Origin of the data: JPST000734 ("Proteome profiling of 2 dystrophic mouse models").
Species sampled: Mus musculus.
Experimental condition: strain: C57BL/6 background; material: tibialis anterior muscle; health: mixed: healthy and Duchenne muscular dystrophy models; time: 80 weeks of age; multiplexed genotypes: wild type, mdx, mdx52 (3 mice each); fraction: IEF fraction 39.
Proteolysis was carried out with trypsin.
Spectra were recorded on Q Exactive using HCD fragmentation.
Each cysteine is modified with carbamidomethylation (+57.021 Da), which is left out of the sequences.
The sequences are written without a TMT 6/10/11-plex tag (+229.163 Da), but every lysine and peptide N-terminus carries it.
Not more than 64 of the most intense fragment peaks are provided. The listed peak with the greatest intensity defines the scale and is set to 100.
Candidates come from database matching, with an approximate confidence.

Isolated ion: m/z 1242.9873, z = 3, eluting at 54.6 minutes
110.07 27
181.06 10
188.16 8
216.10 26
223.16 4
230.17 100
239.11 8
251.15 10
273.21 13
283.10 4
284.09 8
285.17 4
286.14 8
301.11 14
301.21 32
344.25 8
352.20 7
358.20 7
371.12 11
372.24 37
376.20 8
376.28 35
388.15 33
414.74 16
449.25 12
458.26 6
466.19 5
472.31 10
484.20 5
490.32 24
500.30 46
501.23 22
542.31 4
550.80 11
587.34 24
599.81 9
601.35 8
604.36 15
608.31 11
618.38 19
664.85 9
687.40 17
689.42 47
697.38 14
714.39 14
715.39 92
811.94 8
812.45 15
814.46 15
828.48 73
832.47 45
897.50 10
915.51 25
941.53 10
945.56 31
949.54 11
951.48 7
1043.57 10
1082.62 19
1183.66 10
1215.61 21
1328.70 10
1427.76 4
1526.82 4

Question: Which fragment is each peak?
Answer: 110.07 is imm H, 216.10 is internal QS, 223.16 is internal HL-CO, 230.17 is whole tag, 239.11 is internal TH, 251.15 is internal HL, 273.21 is a1, 286.14 is internal GDL, 301.11 is internal QGD, 301.21 is b1, 344.25 is a2, 352.20 is internal THL, 372.24 is b2, 376.28 is y1, 388.15 is internal SQGD, 472.31 is a3, 490.32 is y2, 500.30 is b3, 587.34 is b4, 601.35 is y3-NH3, 618.38 is y3, 687.40 is a5, 689.42 is y4, 697.38 is b5-H2O, 715.39 is b5, 814.46 is y5-H2O, 828.48 is b6, 832.47 is y5, 897.50 is b7-H2O, 915.51 is b7, 945.56 is y6, 951.48 is y15(2+), 1043.57 is b8, 1082.62 is y7, 1183.66 is y8, 1215.61 is b10, 1328.70 is b11, 1427.76 is b12

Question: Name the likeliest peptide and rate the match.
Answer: AAQSQLSQGDLVVAIDGVNTDTMTHLE(me)AQNK
Probability: 90%
Also possible: nothing close

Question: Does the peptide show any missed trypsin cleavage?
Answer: None.

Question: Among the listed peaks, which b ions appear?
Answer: b1, b2, b3, b4, b5, b6, b7, b8, b10, b11 and b12.

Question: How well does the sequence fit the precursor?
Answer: Expected m/z 1242.9839; deviation +2.7 ppm.